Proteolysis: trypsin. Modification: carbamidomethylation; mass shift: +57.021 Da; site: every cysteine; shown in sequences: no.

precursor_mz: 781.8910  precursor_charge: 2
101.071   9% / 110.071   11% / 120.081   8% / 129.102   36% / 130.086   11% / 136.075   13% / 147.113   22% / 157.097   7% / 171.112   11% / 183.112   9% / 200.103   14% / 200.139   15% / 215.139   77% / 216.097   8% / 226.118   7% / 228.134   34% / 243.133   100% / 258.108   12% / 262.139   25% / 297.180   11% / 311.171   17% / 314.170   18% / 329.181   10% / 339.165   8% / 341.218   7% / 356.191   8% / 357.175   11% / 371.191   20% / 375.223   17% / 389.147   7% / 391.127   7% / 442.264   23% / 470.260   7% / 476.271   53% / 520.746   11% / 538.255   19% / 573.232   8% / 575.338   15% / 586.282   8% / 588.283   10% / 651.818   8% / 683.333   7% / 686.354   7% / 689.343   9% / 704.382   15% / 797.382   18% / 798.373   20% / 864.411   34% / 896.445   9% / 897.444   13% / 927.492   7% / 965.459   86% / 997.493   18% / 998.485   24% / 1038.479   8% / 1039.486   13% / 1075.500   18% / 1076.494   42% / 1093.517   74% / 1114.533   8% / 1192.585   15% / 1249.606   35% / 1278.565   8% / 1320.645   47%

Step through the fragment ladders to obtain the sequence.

Charge 2+ and m/z 781.8910 put the neutral mass of the precursor at 1561.767 Da.

Beginning at water plus a proton (19.018), read the y ions from the C-terminus:
y1 147.113: +128.095 = K
y2 262.139: +115.026 = D
y3 375.223: +113.084 = L/I
y4 476.271: +101.048 = T
y5 575.338: +99.067 = V
y6 704.382: +129.044 = E
y7 864.411: +160.029 = C(+57.02)
y8 965.459: +101.048 = T
y9 1093.517: +128.058 = Q
y10 1192.585: +99.068 = V
y11 1249.606: +57.021 = G
y12 1320.645: +71.039 = A
MH+ - last y ion: 242.13 = maybe E + L/I, or K + N; order not shown

b series, reading in from the N-terminus, initial value a proton (1.007):
b2 243.133: +242.126 = maybe E + L/I, or K + N; order not shown
b3 314.170: +71.037 = A
b4 371.191: +57.021 = G
b5 470.260: +99.069 = V

Reading, N- to C-terminus: <242.126>AGVQTCEVTLDK (unresolved stretches are given as masses). Read L as L or I.

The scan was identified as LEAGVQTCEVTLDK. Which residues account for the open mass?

242.126 Da is LE, whose residues add up to 242.127.
The whole peptide comes to 1561.766 Da, against 1561.767 measured.

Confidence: confident, 99%
Fragment matches:
| m/z | ion |
|---|---|
| 147.113 | y1 |
| 262.139 | y2 |
| 375.223 | y3 |
| 476.271 | y4 |
| 575.338 | y5 |
| 704.382 | y6 |
| 864.411 | y7 |
| 965.459 | y8 |
| 1093.517 | y9 |
| 1192.585 | y10 |
| 1249.606 | y11 |
| 1320.645 | y12 |
| 243.133 | b2 |
| 314.170 | b3 |
| 371.191 | b4 |
| 470.260 | b5 |
| 129.102 | y1-H2O |
| 130.086 | y1-NH3 |
| 1075.500 | y9-H2O |
| 1076.494 | y9-NH3 |
| 538.255 | y9-H2O²⁺ |
| 588.283 | y10-NH3²⁺ |
| 651.818 | y12-H2O²⁺ |
| 215.139 | a2 |
| 442.264 | a5 |
| 157.097 | int(GV) |
| 200.139 | int(VQ-CO) |
| 228.134 | int(VQ) |
| 258.108 | int(EAG) |
| 311.171 | int(VQT-H2O) |
| 329.181 | int(VQT) |
| 356.191 | int(AGVQ) |
| 357.175 | int(EAGV) |
| 389.147 | int(CEV) |
| 391.127 | int(TCE) |
| 101.071 | immonium Q |